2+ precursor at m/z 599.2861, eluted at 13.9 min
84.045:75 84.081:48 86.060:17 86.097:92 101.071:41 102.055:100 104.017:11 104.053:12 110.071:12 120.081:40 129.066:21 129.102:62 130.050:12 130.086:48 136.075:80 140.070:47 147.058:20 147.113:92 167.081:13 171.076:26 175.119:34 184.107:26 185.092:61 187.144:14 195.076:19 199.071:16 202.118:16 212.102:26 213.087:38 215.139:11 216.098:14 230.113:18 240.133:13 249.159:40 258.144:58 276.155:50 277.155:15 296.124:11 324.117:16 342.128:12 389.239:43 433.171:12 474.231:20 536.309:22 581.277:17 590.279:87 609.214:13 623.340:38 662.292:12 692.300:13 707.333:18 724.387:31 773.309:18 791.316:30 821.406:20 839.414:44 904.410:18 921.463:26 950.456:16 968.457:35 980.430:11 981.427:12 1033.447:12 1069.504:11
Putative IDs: {"QTES[+27.9949]TSFLEK": "90%"}
Modifications: formylation on S4
Molecular formula: C51H80N12O21
Error: +1.3 ppm
Bond coverage: 9 of 9
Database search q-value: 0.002
Protein: Proteasome subunit alpha type-6 (PSMA6, P60900)
Ion assignments: 84.045 = imm(E-H2O); 84.081 = imm(K-NH3); 86.097 = imm(L/I); 101.071 = a1; 102.055 = imm(E); 120.081 = imm(F); 129.102 = y1-H2O; 130.086 = y1-NH3; 147.113 = y1; 202.118 = a2; 212.102 = b2-H2O; 213.087 = b2-NH3; 230.113 = b2; 258.144 = y2-H2O; 276.155 = y2; 342.128 = b3-NH3; 389.239 = y3; 536.309 = y4; 590.279 = p-H2O++; 623.340 = y5; 724.387 = y6; 791.316 = b7-H2O; 821.406 = y7-H2O; 839.414 = y7; 904.410 = b8-H2O; 968.457 = y8; 1033.447 = b9-H2O; 1069.504 = y9

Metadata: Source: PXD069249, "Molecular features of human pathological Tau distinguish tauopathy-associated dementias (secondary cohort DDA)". Organism: Homo sapiens. Conditions of this sample: material: brain tissue, Brodmann area 39; extract: sarkosyl-insoluble fraction; clinical group: progressive supranuclear palsy. Proteolysis: trypsin. MS/MS on Q Exactive HF, fragmentation by HCD.